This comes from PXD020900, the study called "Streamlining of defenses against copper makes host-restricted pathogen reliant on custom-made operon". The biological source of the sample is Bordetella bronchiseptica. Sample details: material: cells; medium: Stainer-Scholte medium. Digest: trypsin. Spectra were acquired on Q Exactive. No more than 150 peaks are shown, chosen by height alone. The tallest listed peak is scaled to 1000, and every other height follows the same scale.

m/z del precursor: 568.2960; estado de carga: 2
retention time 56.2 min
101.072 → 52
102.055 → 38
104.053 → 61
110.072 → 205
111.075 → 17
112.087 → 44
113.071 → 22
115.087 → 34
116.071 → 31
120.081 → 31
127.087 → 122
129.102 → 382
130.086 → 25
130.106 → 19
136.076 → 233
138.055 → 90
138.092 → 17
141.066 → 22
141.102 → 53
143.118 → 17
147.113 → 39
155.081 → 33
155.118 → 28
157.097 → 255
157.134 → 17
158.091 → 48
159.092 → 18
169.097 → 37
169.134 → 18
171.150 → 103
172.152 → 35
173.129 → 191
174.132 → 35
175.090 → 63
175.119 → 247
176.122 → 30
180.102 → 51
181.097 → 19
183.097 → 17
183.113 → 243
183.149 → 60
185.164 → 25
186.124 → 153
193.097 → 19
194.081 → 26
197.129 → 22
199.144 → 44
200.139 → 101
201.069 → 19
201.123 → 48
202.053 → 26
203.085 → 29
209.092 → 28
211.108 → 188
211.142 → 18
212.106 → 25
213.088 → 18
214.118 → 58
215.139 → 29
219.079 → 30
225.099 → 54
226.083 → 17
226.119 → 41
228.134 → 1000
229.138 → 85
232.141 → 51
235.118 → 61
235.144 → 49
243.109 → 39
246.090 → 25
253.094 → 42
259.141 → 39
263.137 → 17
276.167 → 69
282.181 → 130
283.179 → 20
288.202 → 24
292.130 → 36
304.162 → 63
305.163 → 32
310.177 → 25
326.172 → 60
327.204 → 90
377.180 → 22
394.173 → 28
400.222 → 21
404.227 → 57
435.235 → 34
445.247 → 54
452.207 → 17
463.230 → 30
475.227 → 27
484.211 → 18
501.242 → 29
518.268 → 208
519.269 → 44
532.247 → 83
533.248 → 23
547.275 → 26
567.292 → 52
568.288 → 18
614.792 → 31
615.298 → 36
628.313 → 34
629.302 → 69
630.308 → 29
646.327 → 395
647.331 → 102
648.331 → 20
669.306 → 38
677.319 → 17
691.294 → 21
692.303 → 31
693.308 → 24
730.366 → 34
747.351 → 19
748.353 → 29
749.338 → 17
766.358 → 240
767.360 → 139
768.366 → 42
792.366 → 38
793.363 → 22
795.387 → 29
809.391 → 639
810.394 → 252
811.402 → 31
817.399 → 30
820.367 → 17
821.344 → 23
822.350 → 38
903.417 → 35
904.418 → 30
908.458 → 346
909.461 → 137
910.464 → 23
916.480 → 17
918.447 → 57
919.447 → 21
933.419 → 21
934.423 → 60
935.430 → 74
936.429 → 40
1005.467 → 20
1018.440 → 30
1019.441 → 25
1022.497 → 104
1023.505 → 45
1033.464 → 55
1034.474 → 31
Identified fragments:
- imm(Q), 101.072
- imm(R-17), 112.087
- imm(Y), 136.076
- y1-17, 158.091
- y1, 175.119
- y1 isotope, 176.122
- int. NV-28, 186.124
- a2, 200.139
- b2-17, 211.108
- int. NV, 214.118
- b2, 228.134
- b2 isotope, 229.138
- int. VY-28, 235.144
- int. QN, 243.109
- y2-17, 259.141
- int. VY, 263.137
- y2, 276.167
- int. YQ, 292.130
- b3-17, 310.177
- b3, 327.204
- int. NVY, 377.180
- y3, 404.227
- y4-17, 501.242
- y4, 518.268
- y4 isotope, 519.269
- y5-18, 628.313
- y5-17, 629.302
- y5-17 isotope, 630.308
- y5, 646.327
- y5 isotope, 647.331
- y5 2nd isotope, 648.331
- y6-17, 792.366
- y6-17 isotope, 793.363
- y6, 809.391
- y6 isotope, 810.394
- y6 2nd isotope, 811.402
- y7, 908.458
- y7 isotope, 909.461
- y7 2nd isotope, 910.464
- y8-17, 1005.467
- y8, 1022.497
- y8 isotope, 1023.505
Ranking:
1. LNVYQNQTR (0.99)
Modifications: none
Calculated mass: 1134.5782 Da
Bonds covered: 8 of 8
Source protein: Adenylate kinase (adk, Q7WKU8)
Protein positions: 168-176
Taxon: Bordetella bronchiseptica
Order not fixed by the main ion series: none